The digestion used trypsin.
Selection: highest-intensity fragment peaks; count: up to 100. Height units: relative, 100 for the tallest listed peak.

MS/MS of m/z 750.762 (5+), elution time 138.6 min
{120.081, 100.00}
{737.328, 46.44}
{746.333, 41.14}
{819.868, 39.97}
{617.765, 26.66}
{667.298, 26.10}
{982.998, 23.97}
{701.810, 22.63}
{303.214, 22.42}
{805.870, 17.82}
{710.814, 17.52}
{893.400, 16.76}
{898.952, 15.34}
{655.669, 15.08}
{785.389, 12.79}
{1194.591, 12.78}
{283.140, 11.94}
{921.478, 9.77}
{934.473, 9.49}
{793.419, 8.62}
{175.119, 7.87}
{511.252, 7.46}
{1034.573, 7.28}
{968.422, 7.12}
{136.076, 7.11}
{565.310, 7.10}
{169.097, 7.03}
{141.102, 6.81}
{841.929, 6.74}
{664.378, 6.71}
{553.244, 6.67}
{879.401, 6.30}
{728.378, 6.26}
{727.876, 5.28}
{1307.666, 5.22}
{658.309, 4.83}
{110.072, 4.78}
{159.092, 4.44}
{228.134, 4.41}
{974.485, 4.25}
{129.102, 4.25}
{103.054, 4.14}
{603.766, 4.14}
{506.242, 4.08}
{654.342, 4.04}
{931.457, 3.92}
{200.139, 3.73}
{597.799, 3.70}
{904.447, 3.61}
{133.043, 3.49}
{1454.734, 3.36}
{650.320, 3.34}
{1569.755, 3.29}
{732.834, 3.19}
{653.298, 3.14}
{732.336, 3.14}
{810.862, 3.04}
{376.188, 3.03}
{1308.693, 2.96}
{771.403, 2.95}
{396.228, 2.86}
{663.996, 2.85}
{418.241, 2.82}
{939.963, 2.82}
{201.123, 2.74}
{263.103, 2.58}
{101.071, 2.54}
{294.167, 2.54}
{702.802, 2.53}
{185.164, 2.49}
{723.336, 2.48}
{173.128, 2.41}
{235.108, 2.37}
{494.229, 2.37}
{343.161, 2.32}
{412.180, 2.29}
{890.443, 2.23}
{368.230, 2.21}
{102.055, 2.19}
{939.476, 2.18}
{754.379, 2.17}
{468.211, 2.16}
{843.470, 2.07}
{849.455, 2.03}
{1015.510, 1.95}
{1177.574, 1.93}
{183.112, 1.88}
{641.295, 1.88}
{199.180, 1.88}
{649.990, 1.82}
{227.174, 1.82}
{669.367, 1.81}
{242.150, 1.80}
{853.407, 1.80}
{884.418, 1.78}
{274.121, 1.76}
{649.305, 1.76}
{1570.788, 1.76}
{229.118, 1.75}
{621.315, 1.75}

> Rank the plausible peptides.
RHPDEAFDHEVSAFFPANLDFLC(+57.02)LQEVFDKR
Match confidence: 0.99

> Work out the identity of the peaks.
y1 +R 175.119; y2 +K 303.214; y3 +D 418.241; y4 +F 565.310; y5 +V 664.378; y6 +E 793.419; y7 +Q 921.478; y9 +C(+57.02)L 1194.591; y9²⁺ 597.799; y10 +L 1307.666; y10²⁺ 654.342; y11 +F 1454.734; y11²⁺ 727.876; y12²⁺ +D 785.389; y13²⁺ +L 841.929; y14²⁺ +N 898.952; y15²⁺ +A 934.473; y16²⁺ +P 982.998; y16³⁺ 655.669; b2 +RH 294.167; b4 +PD 506.242; b8 968.422; b9²⁺ +H 553.244; b10²⁺ +E 617.765; b10³⁺ 412.180; b11²⁺ +V 667.298; b12²⁺ +S 710.814; b13²⁺ +A 746.333; b14²⁺ +F 819.868; b15²⁺ +F 893.400; y7-NH3 904.447; y9-NH3 1177.574; y14-NH3²⁺ 890.443; y16-NH3²⁺ 974.485; b12-H2O²⁺ 701.810; b13-H2O²⁺ 737.328; b14-H2O²⁺ 810.862; internal PA-CO 141.102; internal PA 169.097; internal NL-CO 200.139; internal EV-CO 201.123; internal NL 228.134; internal EV 229.118; internal FD-CO 235.108; internal LQ 242.150; internal FD 263.103; internal LC(+57.02) 274.121; internal PAN 283.140; internal NLD 343.161; internal LDF 376.188; internal PANLD 511.252; imm(Q) 101.071; imm(E) 102.055; imm(H) 110.072; imm(F) 120.081; imm(C(cam)) 133.043; y11²⁺ 13C 728.378

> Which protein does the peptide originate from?
Sphingomyelin phosphodiesterase 3 (Smpd3, Q9JJY3), residues 337 to 367.

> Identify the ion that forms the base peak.
The identity of the m/z 120.081 peak is imm(F): the immonium ion of phenylalanine.

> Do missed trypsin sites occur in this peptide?
2: after R1 and K30.